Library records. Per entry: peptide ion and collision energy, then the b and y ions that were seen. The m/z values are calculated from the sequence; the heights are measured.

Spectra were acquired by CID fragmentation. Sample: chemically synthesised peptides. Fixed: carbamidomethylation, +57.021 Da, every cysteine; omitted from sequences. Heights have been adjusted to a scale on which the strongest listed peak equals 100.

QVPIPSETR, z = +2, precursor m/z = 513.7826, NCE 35
175.119 1 (y1+) | 228.134 26 (b2+) | 276.167 4 (y2+) | 295.151 2 (y5++)
325.187 1 (b3+) | 351.693 1 (y6++) | 400.219 35 (y7++) | 405.209 1 (y3+)
438.271 3 (b4+) | 449.753 1 (y8++) | 492.241 4 (y4+) | 535.324 1 (b5+)
589.294 83 (y5+) | 702.378 1 (y6+) | 751.398 1 (b7+) | 799.431 100 (y7+)
852.446 1 (b8+) | 898.499 1 (y8+)

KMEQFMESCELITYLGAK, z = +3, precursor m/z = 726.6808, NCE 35
218.150 1 (y2+) | 259.126 1 (b4++) | 260.143 1 (b2+) | 275.171 11 (y3+)
276.163 2 (y5++) | 383.229 2 (y7++) | 388.255 11 (y4+) | 389.185 5 (b3+)
398.180 1 (b6++) | 439.771 5 (y8++) | 504.292 1 (y9++) | 506.217 5 (b8++)
517.244 5 (b4+) | 551.319 38 (y5+) | 584.308 8 (y10++) | 586.233 4 (b9++)
627.824 11 (y11++) | 650.754 27 (b10++) | 652.366 100 (y6+) | 664.312 10 (b5+)
692.345 5 (y12++) | 707.296 67 (b11++) | 757.865 5 (y13++) | 763.838 30 (b12++)
765.451 61 (y7+) | 795.353 10 (b6+) | 814.362 38 (b13++) | 831.399 5 (y14++)
878.535 24 (y8+) | 895.894 11 (b14++) | 924.395 12 (b7+) | 952.436 32 (b15++)
959.950 2 (y16++) | 1007.577 11 (y9+) | 1011.427 7 (b8+) | 1016.465 16 (b17++)
1025.470 2 (y17++) | 1167.608 3 (y10+) | 1171.458 2 (b9+) | 1254.640 2 (y11+)
1300.501 4 (b10+) | 1383.682 1 (y12+) | 1413.585 1 (b11+) | 1526.669 1 (b12+)

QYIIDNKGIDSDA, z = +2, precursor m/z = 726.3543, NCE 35
205.082 1 (y2+) | 292.114 10 (y3+) | 292.129 10 (b2+) | 353.174 3 (y7++)
405.213 19 (b3+) | 407.141 10 (y4+) | 410.196 5 (y8++) | 438.235 4 (b7++)
518.297 8 (b4+) | 520.225 5 (y5+) | 523.287 10 (b9++) | 524.251 12 (y10++)
577.246 14 (y6+) | 580.793 7 (y11++) | 580.801 7 (b10++) | 624.317 13 (b11++)
633.324 17 (b5+) | 662.325 15 (y12++) | 681.830 100 (b12++) | 705.341 17 (y7+)
747.367 5 (b6+) | 819.384 33 (y8+) | 875.462 5 (b7+) | 932.484 5 (b8+)
934.411 39 (y9+) | 1045.568 15 (b9+) | 1047.495 35 (y10+) | 1160.579 23 (y11+)
1160.595 23 (b10+) | 1247.627 2 (b11+) | 1323.643 1 (y12+)

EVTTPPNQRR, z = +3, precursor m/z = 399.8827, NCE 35
175.119 1 (y1+) | 229.118 1 (b2+) | 230.143 1 (y3++) | 287.164 1 (y4++)
330.166 1 (b3+) | 331.220 1 (y2+) | 335.691 1 (y5++) | 384.217 100 (y6++)
431.214 1 (b4+) | 434.741 15 (y7++) | 459.279 1 (y3+) | 485.265 11 (y8++)
512.265 1 (b9++) | 534.799 1 (y9++) | 573.322 1 (y4+) | 670.374 1 (y5+)
767.427 1 (y6+) | 868.475 1 (y7+) | 1023.522 1 (b9+)

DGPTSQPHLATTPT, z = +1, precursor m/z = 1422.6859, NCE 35
419.214 4 (y4+) | 458.188 1 (b5+) | 490.251 1 (y5+) | 586.247 24 (b6+)
603.335 26 (y6+) | 683.299 3 (b7+) | 740.394 6 (y7+) | 820.358 42 (b8+)
837.446 71 (y8+) | 933.442 100 (b9+) | 965.505 2 (y9+) | 1004.480 77 (b10+)
1052.537 5 (y10+) | 1105.527 33 (b11+) | 1153.585 19 (y11+) | 1206.575 57 (b12+)
1250.638 4 (y12+) | 1303.628 2 (b13+) | 1307.659 44 (y13+)

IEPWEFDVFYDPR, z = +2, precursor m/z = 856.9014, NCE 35
243.134 1 (b2+) | 272.172 12 (y2+) | 340.187 1 (b3+) | 387.199 2 (y3+)
456.217 1 (y7++) | 526.266 1 (b4+) | 550.262 2 (y4+) | 594.272 1 (y9++)
655.309 3 (b5+) | 687.312 1 (y10++) | 697.330 8 (y5+) | 735.838 100 (y11++)
796.399 3 (y6+) | 800.359 2 (y12++) | 802.377 3 (b6+) | 911.426 4 (y7+)
917.404 1 (b7+) | 1016.472 5 (b8+) | 1058.494 6 (y8+) | 1163.541 3 (b9+)
1187.537 4 (y9+) | 1326.604 4 (b10+) | 1373.616 1 (y10+) | 1441.631 13 (b11+)
1470.669 5 (y11+) | 1538.684 1 (b12+)

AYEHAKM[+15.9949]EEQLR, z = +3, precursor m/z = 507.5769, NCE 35
175.119 4 (y1+) | 208.634 2 (y3++) | 235.108 9 (b2+) | 251.108 1 (b4++)
273.156 1 (y4++) | 288.203 3 (y2+) | 350.674 1 (b6++) | 364.150 3 (b3+)
411.195 2 (y6++) | 416.262 8 (y3+) | 424.192 34 (b7++) | 475.242 17 (y7++)
488.713 32 (b8++) | 501.209 100 (b4+) | 545.304 13 (y4+) | 553.235 4 (b9++)
572.246 1 (b5+) | 579.290 53 (y9++) | 617.264 3 (b10++) | 643.812 83 (y10++)
673.806 4 (b11++) | 674.347 15 (y5+) | 700.341 2 (b6+) | 725.343 15 (y11++)
821.382 1 (y6+) | 847.377 1 (b7+) | 976.419 1 (b8+) | 1020.514 2 (y8+)